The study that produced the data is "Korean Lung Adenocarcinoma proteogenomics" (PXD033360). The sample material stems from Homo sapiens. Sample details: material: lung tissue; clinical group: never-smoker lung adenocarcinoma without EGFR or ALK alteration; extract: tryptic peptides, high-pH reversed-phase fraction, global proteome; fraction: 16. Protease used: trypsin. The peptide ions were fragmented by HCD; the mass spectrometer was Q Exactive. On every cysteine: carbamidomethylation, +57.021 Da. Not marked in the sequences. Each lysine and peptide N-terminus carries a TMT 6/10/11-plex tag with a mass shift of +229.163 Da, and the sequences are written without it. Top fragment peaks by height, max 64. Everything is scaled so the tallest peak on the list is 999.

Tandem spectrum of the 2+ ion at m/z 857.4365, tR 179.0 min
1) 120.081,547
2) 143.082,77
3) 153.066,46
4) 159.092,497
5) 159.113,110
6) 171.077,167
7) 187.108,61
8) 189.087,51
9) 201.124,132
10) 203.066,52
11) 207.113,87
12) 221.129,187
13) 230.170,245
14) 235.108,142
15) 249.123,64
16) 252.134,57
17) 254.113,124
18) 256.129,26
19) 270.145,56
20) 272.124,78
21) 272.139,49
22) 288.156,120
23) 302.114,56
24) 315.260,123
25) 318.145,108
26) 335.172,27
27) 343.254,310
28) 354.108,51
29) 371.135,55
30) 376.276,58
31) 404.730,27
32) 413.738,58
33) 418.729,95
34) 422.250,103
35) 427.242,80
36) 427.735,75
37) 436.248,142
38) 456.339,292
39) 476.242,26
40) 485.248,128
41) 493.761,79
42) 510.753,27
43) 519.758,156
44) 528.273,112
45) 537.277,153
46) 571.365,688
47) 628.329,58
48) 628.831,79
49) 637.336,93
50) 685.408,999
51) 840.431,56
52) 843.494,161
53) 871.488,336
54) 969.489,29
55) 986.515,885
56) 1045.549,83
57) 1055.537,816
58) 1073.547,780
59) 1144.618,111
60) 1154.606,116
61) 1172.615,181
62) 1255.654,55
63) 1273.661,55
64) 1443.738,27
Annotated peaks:
- 343.254: b1 +L
- 456.339: b2 +L
- 571.365: b3 +D
- 685.408: b4 +N
- 871.488: b5 +W
- 986.515: b6 +D
- 1073.547: b7 +S
- 1172.615: b8 +V
- 1273.661: b9 +T
- 235.108: y2-18
- 969.489: b6-17
- 1055.537: b7-18
- 1154.606: b8-18
- 1255.654: b9-18
- 1443.738: b11-18
- 315.260: a1
- 843.494: a5
- 1045.549: a7
- 1144.618: a8
- 159.113: internal SV-28
- 171.077: internal TS-18
- 187.108: internal SV
- 189.087: internal TS
- 201.124: internal VT
- 203.066: internal DS
- 221.129: internal TF-28
- 249.123: internal TF
- 270.145: internal SVT-18
- 288.156: internal SVT
- 302.114: internal WD
- 120.081: F immonium
- 159.092: W immonium
- 230.170: intact tag
Call: LLDNWDSVTSTFS
Confidence in the match: probable
Mods: only the fixed ones; Monoisotopic mass: 1712.8460 Da; Precursor error: +7.2 ppm; Taxon: Homo sapiens; Measured neutral mass: 1712.858 Da; Residues the ladder does not order: S10-S13